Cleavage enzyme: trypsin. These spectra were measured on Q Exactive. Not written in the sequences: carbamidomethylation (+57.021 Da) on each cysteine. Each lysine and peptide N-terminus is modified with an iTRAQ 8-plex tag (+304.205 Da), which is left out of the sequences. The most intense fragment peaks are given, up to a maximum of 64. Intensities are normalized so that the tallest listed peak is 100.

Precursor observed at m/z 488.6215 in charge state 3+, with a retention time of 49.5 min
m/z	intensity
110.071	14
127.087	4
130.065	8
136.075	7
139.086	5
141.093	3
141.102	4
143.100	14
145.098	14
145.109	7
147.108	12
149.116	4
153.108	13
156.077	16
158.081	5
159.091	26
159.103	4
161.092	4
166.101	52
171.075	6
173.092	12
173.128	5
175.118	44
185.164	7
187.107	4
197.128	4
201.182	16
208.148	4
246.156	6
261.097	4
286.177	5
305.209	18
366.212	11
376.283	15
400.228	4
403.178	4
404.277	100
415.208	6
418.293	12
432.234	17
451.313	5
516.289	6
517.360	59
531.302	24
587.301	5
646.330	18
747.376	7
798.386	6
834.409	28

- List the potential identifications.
  1. VLISTDVWAR: high

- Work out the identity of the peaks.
  159.091  W immonium
175.118  y1
246.156  y2
305.209  cleaved tag
376.283  a1
403.178  int(STDV)
404.277  b1
415.208  y3-17
432.234  y3
517.360  b2
531.302  y4
646.330  y5
747.376  y6
834.409  y7

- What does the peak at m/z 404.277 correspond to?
  mz=404.277; ion=b1; description=the first residue (V), charge 1+

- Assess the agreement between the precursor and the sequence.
  Since the calculated m/z is 488.6223, the error works out to -1.6 ppm.